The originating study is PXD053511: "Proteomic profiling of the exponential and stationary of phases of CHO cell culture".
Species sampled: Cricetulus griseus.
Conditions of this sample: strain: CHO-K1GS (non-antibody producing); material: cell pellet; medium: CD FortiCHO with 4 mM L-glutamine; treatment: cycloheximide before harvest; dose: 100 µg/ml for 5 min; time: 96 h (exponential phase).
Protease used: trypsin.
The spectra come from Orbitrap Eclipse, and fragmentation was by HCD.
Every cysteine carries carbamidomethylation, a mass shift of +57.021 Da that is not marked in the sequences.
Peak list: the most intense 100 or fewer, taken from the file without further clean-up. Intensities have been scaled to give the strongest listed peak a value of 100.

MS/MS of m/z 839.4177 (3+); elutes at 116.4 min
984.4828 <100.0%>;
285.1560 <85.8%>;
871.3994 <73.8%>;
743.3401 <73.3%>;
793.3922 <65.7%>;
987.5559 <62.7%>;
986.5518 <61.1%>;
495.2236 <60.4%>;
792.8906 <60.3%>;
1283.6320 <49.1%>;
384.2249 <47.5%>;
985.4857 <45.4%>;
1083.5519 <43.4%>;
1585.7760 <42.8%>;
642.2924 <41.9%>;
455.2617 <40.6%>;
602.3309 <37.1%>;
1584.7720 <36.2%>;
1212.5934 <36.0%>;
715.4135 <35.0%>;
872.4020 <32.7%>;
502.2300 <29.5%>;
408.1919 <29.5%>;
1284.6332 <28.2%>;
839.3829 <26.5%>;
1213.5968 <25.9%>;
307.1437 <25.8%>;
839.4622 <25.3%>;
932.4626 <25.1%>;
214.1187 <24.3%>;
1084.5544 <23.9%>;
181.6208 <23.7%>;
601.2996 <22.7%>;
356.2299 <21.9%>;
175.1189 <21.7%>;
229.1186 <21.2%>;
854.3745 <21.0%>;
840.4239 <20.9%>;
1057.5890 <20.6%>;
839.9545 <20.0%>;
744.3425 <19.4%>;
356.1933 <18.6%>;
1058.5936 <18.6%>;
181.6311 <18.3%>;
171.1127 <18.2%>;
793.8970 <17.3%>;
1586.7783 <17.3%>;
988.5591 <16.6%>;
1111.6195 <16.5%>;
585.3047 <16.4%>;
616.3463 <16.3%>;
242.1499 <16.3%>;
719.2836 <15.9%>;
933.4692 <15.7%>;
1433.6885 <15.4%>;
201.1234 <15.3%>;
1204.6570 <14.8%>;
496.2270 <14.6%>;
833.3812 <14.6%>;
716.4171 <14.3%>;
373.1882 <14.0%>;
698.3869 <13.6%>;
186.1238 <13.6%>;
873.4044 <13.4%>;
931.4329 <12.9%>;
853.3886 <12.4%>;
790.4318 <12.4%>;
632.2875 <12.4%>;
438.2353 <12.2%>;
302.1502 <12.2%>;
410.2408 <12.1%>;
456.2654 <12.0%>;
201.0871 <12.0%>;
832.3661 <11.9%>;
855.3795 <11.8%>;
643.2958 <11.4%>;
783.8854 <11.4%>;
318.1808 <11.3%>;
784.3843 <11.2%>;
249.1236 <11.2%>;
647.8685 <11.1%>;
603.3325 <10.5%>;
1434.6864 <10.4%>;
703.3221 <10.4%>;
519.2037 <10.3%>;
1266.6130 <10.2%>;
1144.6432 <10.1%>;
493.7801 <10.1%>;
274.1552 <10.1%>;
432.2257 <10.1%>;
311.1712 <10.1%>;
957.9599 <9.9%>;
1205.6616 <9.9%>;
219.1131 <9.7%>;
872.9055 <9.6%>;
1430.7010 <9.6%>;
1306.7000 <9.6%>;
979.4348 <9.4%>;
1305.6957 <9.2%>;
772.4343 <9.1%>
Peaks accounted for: b2 = 171.1127 | int(VN-CO) = 186.1238 | int(AE) = 201.0871 | int(EV-CO) = 201.1234 | int(VN) = 214.1187 | int(AF) = 219.1131 | int(EV) = 229.1186 | int(LQ) = 242.1499 | int(TF) = 249.1236 | b3 = 285.1560 | int(PGF) = 302.1502 | y2 = 307.1437 | int(VAF) = 318.1808 | a4 = 356.2299 | int(PGFA) = 373.1882 | b4 = 384.2249 | y3 = 408.1919 | int(NVAF) = 432.2257 | b5-NH3 = 438.2353 | b5 = 455.2617 | b5 isotope = 456.2654 | y4 = 495.2236 | y4 isotope = 496.2270 | int(PGFAE) = 502.2300 | b6-NH3 = 585.3047 | int(PGFAEV) = 601.2996 | b6 = 602.3309 | b6 isotope = 603.3325 | y5 = 642.2924 | y5 isotope = 643.2958 | b7-NH3 = 698.3869 | b7 = 715.4135 | b7 isotope = 716.4171 | y6 = 743.3401 | y6 isotope = 744.3425 | b8 = 772.4343 | y14-H2O++ = 783.8854 | y14-H2O++ isotope = 784.3843 | y14++ = 792.8906 | y14++ isotope = 793.3922 | y14++ 2nd isotope = 793.8970 | y7-H2O = 853.3886 | y7-NH3 = 854.3745 | y7-NH3 isotope = 855.3795 | y7 = 871.3994 | y7 isotope = 872.4020 | y7 2nd isotope = 873.4044 | b9 = 932.4626 | b9 isotope = 933.4692 | y17++ = 957.9599 | y8 = 984.4828 | y8 isotope = 985.4857 | y9 = 1083.5519 | y9 isotope = 1084.5544 | y10 = 1212.5934 | y10 isotope = 1213.5968 | y11-NH3 = 1266.6130 | y11 = 1283.6320 | y11 isotope = 1284.6332 | y12 = 1430.7010 | b14 = 1433.6885 | b14 isotope = 1434.6864 | y14 = 1584.7720 | y14 isotope = 1585.7760 | y14 2nd isotope = 1586.7783
Suggested sequence: AVNVAFLGCPGFAEVLQTFSTCK (firm)
Modified residues: only the fixed ones; Formula: C113H174N28O33S2; Calculated mass: 2515.2240 Da; Explained intensity: 74%; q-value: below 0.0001; Organism: Cricetulus griseus; Residues the ladder does not order: A1-V2, P10-G11, C22-K23